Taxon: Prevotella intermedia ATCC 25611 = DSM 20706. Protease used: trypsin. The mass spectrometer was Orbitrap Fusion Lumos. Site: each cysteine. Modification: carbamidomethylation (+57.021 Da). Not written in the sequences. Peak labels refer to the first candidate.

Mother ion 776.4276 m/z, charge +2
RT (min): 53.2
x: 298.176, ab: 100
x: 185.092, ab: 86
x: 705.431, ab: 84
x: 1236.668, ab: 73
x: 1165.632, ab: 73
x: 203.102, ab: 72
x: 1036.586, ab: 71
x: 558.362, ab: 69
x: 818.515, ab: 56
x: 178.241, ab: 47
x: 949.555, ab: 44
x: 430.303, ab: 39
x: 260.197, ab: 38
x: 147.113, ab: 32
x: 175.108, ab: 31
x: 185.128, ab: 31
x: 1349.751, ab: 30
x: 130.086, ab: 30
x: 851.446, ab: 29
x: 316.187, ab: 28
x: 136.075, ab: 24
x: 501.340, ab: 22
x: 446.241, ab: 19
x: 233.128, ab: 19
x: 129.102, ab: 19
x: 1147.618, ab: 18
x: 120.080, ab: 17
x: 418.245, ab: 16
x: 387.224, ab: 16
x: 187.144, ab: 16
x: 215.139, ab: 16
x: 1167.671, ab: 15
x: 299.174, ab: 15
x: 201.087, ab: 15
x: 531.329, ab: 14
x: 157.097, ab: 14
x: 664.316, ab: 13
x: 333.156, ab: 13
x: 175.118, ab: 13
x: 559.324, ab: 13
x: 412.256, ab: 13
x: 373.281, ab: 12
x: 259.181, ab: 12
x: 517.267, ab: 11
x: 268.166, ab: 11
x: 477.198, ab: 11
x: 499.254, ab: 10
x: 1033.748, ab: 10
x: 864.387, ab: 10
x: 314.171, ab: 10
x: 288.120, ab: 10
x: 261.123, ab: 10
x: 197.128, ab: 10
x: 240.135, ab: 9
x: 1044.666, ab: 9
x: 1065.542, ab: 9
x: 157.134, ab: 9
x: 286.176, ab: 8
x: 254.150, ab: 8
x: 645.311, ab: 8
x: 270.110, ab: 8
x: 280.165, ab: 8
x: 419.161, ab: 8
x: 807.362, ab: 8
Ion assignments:
- immonium F, 120.080
- y1-H2O, 129.102
- y1-NH3, 130.086
- y1, 147.113
- int. LA-CO, 157.134
- a2, 175.108
- b2-H2O, 185.092
- int. LA, 185.128
- int. TL-CO, 187.144
- int. TL-H2O, 197.128
- int. AE, 201.087
- b2, 203.102
- int. TL, 215.139
- y2, 260.197
- int. TLA-H2O, 268.166
- int. AES-H2O, 270.110
- int. TLA, 286.176
- int. AES, 288.120
- b3-H2O, 298.176
- int. GAGI, 299.174
- int. LAE, 314.171
- b3, 316.187
- int. FGAG, 333.156
- y3, 373.281
- b4, 387.224
- int. AESM, 419.161
- y4, 430.303
- y5, 501.340
- y6, 558.362
- y7, 705.431
- y8, 818.515
- y9, 949.555
- y10, 1036.586
- y11-H2O, 1147.618
- y11, 1165.632
- y12, 1236.668
- y13, 1349.751
Candidate sequences:
* TTLAESMLFGAGIIK - 99%
PTMs: none
Elemental formula: C70H118N16O21S
Error: +1.8 ppm
Share of listed intensity explained: 76%
Precursor neutral mass: 1550.841 Da
Order not fixed by the main ion series: none